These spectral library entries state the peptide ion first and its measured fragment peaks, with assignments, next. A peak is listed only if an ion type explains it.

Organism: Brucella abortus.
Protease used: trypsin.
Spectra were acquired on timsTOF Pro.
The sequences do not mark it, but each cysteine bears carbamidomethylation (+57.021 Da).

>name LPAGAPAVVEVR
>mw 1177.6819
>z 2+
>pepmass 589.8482
"268.1647","3" (internal PAV)
"274.1884","5" (y2)
"297.1579","29" (internal PAGA)
"385.2324","9" (y7 2+)
"403.2356","7" (y3)
"410.2397","16" (b5)
"502.3019","6" (y4)
"524.8024","6" (y11-NH3 2+)
"672.4084","2" (y6)
"677.3950","7" (b8)
"769.4575","100" (y7)
"840.5010","11" (y8)
"897.5051","34" (y9)
"905.5104","4" (b10)
"968.5516","22" (y10)
"1065.6060","91" (y11)
Certainty: 0.99

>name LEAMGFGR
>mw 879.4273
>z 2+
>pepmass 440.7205
"243.1331","11" (b2)
"379.2127","5" (y3)
"419.2019","5" (y4-NH3)
"436.2303","25" (y4)
"567.2720","28" (y5)
"621.2818","4" (y6-NH3)
"638.3058","100" (y6)
"706.3118","6" (b7)
"749.3316","4" (y7-H2O)
Certainty: 0.99